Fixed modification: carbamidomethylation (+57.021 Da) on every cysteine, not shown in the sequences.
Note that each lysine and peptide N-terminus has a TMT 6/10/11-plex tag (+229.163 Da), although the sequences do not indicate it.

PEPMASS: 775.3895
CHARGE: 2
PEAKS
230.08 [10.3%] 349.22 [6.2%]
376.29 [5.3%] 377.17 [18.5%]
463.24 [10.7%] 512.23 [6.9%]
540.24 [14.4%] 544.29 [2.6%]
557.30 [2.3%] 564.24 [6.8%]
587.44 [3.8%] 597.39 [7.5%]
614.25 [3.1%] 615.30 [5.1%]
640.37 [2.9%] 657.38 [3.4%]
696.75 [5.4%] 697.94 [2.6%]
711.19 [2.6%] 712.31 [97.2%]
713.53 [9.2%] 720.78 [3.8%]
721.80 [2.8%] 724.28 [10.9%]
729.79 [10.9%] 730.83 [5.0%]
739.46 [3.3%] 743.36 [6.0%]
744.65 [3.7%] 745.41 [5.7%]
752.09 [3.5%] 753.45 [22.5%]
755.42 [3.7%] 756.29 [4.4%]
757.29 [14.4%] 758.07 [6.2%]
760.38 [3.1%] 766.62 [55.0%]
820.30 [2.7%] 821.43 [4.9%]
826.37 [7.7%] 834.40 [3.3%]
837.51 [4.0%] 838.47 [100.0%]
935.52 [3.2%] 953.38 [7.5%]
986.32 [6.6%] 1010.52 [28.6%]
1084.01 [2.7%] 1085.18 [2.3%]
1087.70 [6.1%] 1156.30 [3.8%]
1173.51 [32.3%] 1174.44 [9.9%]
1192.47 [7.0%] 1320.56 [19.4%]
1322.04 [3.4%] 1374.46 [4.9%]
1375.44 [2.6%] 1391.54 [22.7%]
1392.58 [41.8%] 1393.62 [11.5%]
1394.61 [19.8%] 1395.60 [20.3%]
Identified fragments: 376.29: y1, 463.24: y2, 564.24: y3, 724.28: y4, 838.47: y5, 953.38: y6, 1010.52: y7, 1173.51: y8, 377.17: b1, 540.24: b2, 597.39: b3, 712.31: b4, 826.37: b5, 986.32: b6, 820.30: y5-H2O, 821.43: y5-NH3, 935.52: y6-H2O, 349.22: a1, 512.23: a2, 766.62: precursor-H2O^2
Potential peptides:
  FYGDNCTSK: 0.99
Calculated monoisotopic mass: 1548.7648 Da | Precursor error: -0.2 ppm | From protein: Protein YSC84 (YSC84, P32793) | Order not shown by the fragments: none

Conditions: Organism: Saccharomyces cerevisiae. Recorded for this sample: run type: fraction series; method: TMT 2-plex, multinotch SPS-MS3, Orbitrap Fusion; fraction: fraction 19. MS2 resolution: low (0.5 m/z tolerance).